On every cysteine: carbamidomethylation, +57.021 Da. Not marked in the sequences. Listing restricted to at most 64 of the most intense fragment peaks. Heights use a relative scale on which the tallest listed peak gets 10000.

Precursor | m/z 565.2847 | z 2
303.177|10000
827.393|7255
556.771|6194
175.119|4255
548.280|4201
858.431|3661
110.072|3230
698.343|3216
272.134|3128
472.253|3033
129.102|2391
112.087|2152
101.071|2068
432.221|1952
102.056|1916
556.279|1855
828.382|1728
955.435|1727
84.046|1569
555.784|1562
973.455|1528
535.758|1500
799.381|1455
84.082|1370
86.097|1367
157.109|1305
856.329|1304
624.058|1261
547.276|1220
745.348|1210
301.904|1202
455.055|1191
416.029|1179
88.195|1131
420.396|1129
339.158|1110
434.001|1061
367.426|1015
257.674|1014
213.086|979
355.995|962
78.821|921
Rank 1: RDLSPEEQR
Confidence: confident, 99%
Modifications: none; Share of listed intensity explained: 64%; From protein: Deadenylation-dependent mRNA-decapping factor PAT1 (PAT1, P25644); Position in protein: 252-260; Neutral mass: 1128.555 Da; Order not fixed by the main ion series: P5-E6
Peak labels:
303.177|10000 y2
827.393|7255 b7
556.771|6194 prec-NH3 2+
175.119|4255 y1
548.280|4201 unassigned
858.431|3661 y7
110.072|3230 unassigned
698.343|3216 b6
272.134|3128 b2
472.253|3033 b4
129.102|2391 unassigned
112.087|2152 Imm-R-NH3
101.071|2068 Imm-Q
432.221|1952 y3
102.056|1916 Imm-E
556.279|1855 prec-H2O 2+
828.382|1728 unassigned
955.435|1727 b8
84.046|1569 Imm-E-H2O
555.784|1562 unassigned
973.455|1528 y8
535.758|1500 unassigned
799.381|1455 unassigned
84.082|1370 unassigned
86.097|1367 Imm-L/I
157.109|1305 y1-H2O
856.329|1304 unassigned
624.058|1261 unassigned
547.276|1220 unassigned
745.348|1210 y6
301.904|1202 unassigned
455.055|1191 unassigned
416.029|1179 unassigned
88.195|1131 unassigned
420.396|1129 unassigned
339.158|1110 unassigned
434.001|1061 unassigned
367.426|1015 unassigned
257.674|1014 unassigned
213.086|979 unassigned
355.995|962 unassigned
78.821|921 unassigned

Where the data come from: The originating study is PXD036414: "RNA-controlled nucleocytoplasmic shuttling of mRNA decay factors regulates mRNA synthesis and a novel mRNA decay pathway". Species of origin: Saccharomyces cerevisiae. Sample details: treatment: anti-FLAG pull-down (bait Xrn1-FLAG); extract: SDS-PAGE in-gel tryptic digest. The proteins had been digested by trypsin. Instrument: Q Exactive; fragmentation: HCD.